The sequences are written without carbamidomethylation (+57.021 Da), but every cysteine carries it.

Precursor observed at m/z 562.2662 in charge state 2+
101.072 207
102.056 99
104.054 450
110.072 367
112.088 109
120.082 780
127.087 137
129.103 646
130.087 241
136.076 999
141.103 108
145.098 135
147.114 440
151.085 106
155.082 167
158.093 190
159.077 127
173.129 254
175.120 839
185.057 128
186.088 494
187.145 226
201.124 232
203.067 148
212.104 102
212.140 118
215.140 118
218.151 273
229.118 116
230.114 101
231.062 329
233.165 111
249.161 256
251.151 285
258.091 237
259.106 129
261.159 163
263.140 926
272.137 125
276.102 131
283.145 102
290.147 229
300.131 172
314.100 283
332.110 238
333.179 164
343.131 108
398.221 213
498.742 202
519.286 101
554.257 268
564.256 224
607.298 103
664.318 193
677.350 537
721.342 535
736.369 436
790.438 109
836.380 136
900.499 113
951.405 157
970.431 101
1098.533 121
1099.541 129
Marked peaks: 101.072 immonium Q, 102.056 immonium E, 129.103 y(1)-18, 130.087 y(1)-17, 136.076 immonium Y, 147.114 y(1), 201.124 a(2), 229.118 b(2), 261.159 y(2)
Putative IDs: {"LDVEQYDNK": "45%"}
Measured neutral mass: 1122.518 Da

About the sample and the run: The origin of the sample is Candida albicans. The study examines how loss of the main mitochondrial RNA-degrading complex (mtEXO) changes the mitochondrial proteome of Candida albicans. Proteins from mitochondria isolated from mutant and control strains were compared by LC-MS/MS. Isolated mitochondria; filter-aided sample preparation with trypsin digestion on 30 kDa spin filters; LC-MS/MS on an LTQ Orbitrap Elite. Conditions of this sample: material: isolated mitochondria; extract: FASP trypsin digest. enzyme=trypsin. The spectra come from LTQ Orbitrap Elite, and fragmentation was by HCD.